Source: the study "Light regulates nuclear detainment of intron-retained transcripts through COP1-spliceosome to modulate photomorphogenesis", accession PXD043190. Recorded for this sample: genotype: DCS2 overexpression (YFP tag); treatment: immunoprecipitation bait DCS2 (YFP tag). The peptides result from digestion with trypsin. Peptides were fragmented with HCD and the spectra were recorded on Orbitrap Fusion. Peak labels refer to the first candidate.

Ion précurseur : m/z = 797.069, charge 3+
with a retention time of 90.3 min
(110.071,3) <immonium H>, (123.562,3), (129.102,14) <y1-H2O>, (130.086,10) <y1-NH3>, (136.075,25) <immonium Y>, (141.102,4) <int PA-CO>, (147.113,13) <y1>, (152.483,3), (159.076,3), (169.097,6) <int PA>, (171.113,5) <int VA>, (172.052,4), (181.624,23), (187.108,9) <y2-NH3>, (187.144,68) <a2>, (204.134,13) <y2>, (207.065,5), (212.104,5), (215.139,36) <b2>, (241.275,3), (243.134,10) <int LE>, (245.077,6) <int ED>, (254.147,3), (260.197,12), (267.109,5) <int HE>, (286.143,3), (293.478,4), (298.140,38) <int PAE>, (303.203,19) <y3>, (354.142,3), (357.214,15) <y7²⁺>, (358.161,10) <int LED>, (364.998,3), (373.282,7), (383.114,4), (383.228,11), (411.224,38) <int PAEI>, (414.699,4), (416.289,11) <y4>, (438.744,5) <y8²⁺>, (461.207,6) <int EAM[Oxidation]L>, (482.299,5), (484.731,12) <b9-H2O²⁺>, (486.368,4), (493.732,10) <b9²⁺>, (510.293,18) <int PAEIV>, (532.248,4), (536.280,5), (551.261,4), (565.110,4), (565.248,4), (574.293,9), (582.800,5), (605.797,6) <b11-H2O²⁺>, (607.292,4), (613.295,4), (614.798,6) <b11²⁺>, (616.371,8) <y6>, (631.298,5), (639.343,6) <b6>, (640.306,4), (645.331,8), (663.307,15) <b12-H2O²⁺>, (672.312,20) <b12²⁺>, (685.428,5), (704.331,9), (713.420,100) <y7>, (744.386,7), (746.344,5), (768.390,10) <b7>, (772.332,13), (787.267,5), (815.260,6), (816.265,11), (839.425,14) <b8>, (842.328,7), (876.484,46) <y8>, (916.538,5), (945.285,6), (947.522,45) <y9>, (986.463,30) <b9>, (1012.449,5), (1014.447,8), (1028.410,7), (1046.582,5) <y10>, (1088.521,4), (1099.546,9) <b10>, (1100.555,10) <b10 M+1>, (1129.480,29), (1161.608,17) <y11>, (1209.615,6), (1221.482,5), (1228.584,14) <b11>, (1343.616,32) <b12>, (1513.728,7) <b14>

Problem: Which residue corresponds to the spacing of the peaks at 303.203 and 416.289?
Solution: The peaks are 113.086 apart, matching leucine or isoleucine (L/I) with residue mass 113.084.

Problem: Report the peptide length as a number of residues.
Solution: Residues: 22.

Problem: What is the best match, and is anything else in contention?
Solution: TLTSVHEAM[Oxidation]LEDVAYPAEIVGK (99%)

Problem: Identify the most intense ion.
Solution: m/z 713.420 is labelled y7, which refers to the last 7 residues (PAEIVGK), charge 1+.